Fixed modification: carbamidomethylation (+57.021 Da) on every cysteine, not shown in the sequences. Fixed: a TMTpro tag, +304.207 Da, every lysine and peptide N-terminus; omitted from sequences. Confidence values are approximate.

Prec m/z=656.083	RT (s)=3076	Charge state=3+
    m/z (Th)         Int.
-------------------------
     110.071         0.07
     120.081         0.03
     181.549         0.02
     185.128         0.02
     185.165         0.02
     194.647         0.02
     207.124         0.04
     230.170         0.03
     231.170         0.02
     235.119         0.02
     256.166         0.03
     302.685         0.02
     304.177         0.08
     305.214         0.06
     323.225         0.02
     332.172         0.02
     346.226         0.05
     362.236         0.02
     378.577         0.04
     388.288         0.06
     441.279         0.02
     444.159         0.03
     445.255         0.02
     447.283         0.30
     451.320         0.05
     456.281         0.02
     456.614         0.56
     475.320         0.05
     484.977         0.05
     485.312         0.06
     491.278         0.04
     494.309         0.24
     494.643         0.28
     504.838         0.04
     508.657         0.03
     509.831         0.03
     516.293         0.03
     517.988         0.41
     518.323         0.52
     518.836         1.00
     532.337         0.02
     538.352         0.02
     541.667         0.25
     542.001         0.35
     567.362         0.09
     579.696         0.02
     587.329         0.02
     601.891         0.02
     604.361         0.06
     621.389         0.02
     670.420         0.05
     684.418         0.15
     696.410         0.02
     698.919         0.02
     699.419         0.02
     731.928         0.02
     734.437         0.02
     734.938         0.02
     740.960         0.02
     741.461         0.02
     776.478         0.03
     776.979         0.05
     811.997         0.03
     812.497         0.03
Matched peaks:
ion	m/z
y2+	231.17
b1+	362.24
b2+	475.32
b3+	604.36
b4++	518.84
b5++	567.36
b7++	684.42
b8++	740.96
b9++	776.48
b10++	812.00
b4-H2O++	509.83
LAA internal	256.17
PPH internal	332.17
PPHL internal	445.26
PPHLA internal	516.29
PPHLAA internal	587.33
H immonium	110.07
intact tag	305.21
b8++ isotope	741.46
b9++ isotope	776.98
b10++ isotope	812.50
Suggested sequence: GLEKPPHLAALVL - almost certain
Mods: only the fixed ones | Explained intensity: 32% | Cleavages seen: 10 of 12 | Measured neutral mass: 1965.227 Da

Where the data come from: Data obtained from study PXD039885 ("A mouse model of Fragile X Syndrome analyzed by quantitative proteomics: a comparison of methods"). The sample is from Mus musculus. Conditions of this sample: material: cerebellum; tmt mix: wild type and Fmr1 knockout. Proteins were cut into peptides with trypsin. The peptide ions were fragmented by HCD; the mass spectrometer was Orbitrap Eclipse.